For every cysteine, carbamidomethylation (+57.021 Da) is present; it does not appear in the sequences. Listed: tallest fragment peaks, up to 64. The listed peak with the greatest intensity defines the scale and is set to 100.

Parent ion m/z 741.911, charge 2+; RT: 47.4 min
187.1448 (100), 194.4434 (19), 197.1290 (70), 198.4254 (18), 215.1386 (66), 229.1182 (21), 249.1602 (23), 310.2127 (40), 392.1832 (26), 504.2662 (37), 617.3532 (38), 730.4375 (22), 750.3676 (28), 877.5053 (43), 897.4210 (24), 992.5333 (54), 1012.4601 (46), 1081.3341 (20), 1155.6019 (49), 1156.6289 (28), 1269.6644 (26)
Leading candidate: ITLYDFIIDEIK
Match probability: 99%
Explained intensity: 71%; Bond coverage: 7 of 11; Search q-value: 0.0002; Precursor neutral mass: 1481.807 Da; Residues whose order the peaks leave open: I1-T2, D9-K12
Peak labels:
- 504.2662: y4
- 617.3532: y5
- 730.4375: y6
- 877.5053: y7
- 992.5333: y8
- 1155.6019: y9
- 215.1386: b2
- 197.1290: b2-H2O
- 310.2127: b3-H2O
- 187.1448: a2
- 229.1182: ID internal
- 392.1832: LYD internal

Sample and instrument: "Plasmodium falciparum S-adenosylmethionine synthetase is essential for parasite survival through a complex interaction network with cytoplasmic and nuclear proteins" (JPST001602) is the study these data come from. Recorded for this sample: organism: Plasmodium falciparum; strain: NF54; extract: streptavidin pull-down of biotinylated proteins; method: nanoLC-MS/MS Orbitrap Exploris 480 DDA positive mode. Digestion protease: trypsin. Fragmentation = HCD.